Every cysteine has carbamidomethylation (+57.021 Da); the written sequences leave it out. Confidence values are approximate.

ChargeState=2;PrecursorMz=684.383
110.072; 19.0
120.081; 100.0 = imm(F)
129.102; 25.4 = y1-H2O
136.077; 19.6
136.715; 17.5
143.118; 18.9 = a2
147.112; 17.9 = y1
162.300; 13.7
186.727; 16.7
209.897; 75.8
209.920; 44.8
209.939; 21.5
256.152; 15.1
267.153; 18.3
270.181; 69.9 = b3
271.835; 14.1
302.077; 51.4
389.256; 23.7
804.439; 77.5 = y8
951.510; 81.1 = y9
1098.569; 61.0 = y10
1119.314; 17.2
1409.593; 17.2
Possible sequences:
1. LGVFFSTVADALK: highly likely
Molecular formula: C65H102N14O18
Calculated monoisotopic mass: 1366.7497 Da
Explained intensity: 54%
Order not fixed by the main ion series: L1-V3, S6-L12

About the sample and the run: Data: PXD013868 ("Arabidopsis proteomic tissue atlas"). Organism(s): Arabidopsis thaliana. Conditions of this sample: strain: Columbia-0; genotype: wild type. The sample was digested using trypsin. Run on Q Exactive HF, fragmented with HCD.